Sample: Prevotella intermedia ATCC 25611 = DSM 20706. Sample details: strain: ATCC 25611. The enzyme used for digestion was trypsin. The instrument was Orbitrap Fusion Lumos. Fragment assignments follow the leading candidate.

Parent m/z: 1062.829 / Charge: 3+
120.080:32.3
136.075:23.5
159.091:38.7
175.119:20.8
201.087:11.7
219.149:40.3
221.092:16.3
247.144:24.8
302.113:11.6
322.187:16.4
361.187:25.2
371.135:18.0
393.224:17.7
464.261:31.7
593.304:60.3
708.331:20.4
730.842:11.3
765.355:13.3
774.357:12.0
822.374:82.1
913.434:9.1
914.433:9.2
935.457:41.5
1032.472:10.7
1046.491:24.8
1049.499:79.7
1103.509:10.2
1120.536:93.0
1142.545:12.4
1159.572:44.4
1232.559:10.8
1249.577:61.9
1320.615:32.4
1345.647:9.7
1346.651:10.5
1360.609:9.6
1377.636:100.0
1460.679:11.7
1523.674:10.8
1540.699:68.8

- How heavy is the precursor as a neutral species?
  3185.465 Da, which is the difference m/z − 1.00728 multiplied by 3.

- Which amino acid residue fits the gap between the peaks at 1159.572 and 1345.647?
  Gap 186.075: tryptophan (W), residue mass 186.079.

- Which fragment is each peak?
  {"175.119": "y1 +R", "322.187": "y2 +F", "393.224": "y3 +A", "464.261": "y4 +A", "593.304": "y5 +E", "708.331": "y6 +D", "822.374": "y7 +N", "935.457": "y8 +I", "1049.499": "y9 +N", "1120.536": "y10 +A", "1249.577": "y11 +E", "1320.615": "y12 +A", "1377.636": "y13 +G", "1540.699": "y14 +Y", "247.144": "b2 +FV", "361.187": "b3 +N", "1046.491": "b9", "1159.572": "b10 +L", "1345.647": "b11 +W", "1460.679": "b12 +D", "730.842": "b12 2+", "774.357": "b13 2+ +S", "1032.472": "y9-NH3", "1103.509": "y10-NH3", "1232.559": "y11-NH3", "1360.609": "y13-NH3", "1523.674": "y14-NH3", "1142.545": "b10-NH3", "765.355": "b13-H2O 2+", "219.149": "a2", "201.087": "internal AE", "221.092": "internal YG", "302.113": "internal WD", "120.080": "F immonium", "136.075": "Y immonium", "159.091": "W immonium", "1346.651": "b11 isotope"}

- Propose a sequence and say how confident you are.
  FVNAENNKELWDSVYGAEANINDEAAFR (high)

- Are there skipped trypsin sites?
  No cut occurred after K8, so the count is 1.

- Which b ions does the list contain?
  b2, b3, b9, b10, b11, b12 and b13.

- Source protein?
  Trigger factor (tig, A0A2D3NDJ2), residues 260 to 287 (other genes whose proteins hold it: 2).

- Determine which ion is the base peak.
  m/z 1377.636 is y13: the last 13 residues (GAEANINDEAAFR), charge 1+.